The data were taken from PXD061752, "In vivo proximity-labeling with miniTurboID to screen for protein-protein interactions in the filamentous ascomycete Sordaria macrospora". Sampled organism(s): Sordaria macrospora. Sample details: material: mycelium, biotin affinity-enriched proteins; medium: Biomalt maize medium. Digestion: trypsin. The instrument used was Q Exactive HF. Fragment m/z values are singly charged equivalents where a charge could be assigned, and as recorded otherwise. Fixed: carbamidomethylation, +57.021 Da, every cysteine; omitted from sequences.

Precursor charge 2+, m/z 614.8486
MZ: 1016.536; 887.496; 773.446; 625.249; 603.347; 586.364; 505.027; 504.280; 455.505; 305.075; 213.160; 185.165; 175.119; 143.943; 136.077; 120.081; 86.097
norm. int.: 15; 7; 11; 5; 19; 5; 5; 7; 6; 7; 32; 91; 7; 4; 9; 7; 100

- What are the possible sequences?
  LVENGLVDLTR (confidence 99%)

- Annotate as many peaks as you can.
  86.10 imm(L/I), 175.12 y1, 185.17 a2, 213.16 b2, 504.28 y4, 603.35 y5, 773.45 y7, 887.50 y8, 1016.54 y9

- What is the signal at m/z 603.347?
  That peak, m/z 603.347, is y5: the last 5 residues (VDLTR), charge 1+.